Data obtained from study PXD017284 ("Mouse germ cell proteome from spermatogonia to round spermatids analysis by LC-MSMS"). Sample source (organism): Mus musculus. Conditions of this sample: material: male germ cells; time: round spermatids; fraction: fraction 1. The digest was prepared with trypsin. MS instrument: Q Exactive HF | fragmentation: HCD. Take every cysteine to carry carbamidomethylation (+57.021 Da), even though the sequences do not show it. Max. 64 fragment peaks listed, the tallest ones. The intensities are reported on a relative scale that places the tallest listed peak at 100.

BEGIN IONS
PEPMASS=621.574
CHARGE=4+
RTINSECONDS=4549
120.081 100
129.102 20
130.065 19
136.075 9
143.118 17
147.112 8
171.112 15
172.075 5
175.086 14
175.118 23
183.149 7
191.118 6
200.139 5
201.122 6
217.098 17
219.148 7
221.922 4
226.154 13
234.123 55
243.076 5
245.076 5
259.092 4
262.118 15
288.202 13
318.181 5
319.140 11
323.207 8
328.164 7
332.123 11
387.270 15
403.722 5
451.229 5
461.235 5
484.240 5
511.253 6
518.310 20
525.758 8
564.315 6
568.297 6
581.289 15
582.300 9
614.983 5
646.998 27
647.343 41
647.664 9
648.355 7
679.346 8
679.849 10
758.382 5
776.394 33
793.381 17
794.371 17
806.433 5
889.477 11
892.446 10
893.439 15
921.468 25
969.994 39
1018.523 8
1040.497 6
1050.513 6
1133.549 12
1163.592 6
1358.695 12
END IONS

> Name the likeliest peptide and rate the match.
NFGILPPKEEPKDEIEEMVLR
How sure: high
Other contenders: none found

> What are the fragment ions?
120.081 -> immonium F | 143.118 -> int GI-28 | 171.112 -> int GI | 175.118 -> y1 | 226.154 -> int PK | 234.123 -> a2 | 245.076 -> int DE | 259.092 -> int EE | 262.118 -> b2 | 288.202 -> y2 | 318.181 -> int FGI | 319.140 -> b3 | 323.207 -> int PPK | 387.270 -> y3 | 484.240 -> int PKEE | 518.310 -> y4 | 581.289 -> int PPKEE | 582.300 -> y14^3 | 646.998 -> y16^3 | 679.849 -> y11^2 | 758.382 -> y6-18 | 776.394 -> y6 | 889.477 -> y7 | 921.468 -> y15^2 | 969.994 -> y16^2 | 1018.523 -> y8 | 1040.497 -> b18-17^2 | 1133.549 -> y9 | 1358.695 -> y11

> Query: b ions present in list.
b2 and b3.

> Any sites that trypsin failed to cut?
Yes, 2: after K8 and K12.

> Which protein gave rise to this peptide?
Phosducin-like protein 2 (Pdcl2, Q78Y63), residues 16 to 36.